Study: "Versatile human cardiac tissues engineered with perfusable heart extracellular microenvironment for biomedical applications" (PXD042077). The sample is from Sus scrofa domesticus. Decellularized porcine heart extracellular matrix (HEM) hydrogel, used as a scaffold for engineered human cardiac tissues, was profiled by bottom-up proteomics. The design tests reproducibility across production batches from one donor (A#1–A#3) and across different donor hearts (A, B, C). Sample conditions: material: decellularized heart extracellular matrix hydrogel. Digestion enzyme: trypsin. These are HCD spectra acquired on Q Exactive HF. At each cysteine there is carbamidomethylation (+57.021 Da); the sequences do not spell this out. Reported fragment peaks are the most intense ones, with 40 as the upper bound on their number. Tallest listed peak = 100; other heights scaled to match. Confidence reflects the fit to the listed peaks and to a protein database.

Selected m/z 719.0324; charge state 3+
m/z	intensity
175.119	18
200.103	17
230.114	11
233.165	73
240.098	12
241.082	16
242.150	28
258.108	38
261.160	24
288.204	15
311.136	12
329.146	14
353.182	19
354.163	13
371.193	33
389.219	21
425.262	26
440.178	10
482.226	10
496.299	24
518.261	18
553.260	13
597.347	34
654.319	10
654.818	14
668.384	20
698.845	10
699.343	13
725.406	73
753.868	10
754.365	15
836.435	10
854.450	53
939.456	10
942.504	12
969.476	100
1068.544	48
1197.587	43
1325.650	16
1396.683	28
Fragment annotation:
175.119 → y1 +R
288.204 → y2 +L
425.262 → y3 +H
496.299 → y4 +A
597.347 → y5 +T
668.384 → y6 +A
725.406 → y7 +G
854.450 → y8 +E
969.476 → y9 +D
1068.544 → y10 +V
1197.587 → y11 +E
1325.650 → y12 +Q
1396.683 → y13 +A
698.845 → y13(2+)
261.160 → b2 +FL
389.219 → b3 +Q
518.261 → b4 +E
836.435 → y8-H2O
654.319 → y12-H2O(2+)
654.818 → y12-NH3(2+)
753.868 → y14-H2O(2+)
754.365 → y14-NH3(2+)
939.456 → y17-NH3(2+)
233.165 → a2
200.103 → internal QA
230.114 → internal GAT
240.098 → internal QE-H2O
242.150 → internal LQ
258.108 → internal QE
311.136 → internal AQE-H2O
329.146 → internal AQE
353.182 → internal LQE-H2O
371.193 → internal LQE
699.343 → y13(2+) 13C
Proposed sequence: FLQELQAQEVDEGATAHLR
Confidence: confident
Other contenders: none found
Elemental formula: C93H147N27O32; Monoisotopic mass: 2154.0705 Da; Precursor mass error: +2.2 ppm; Cleavages seen: 16 of 18; Residues whose order the peaks leave open: F1-L2, L5-Q6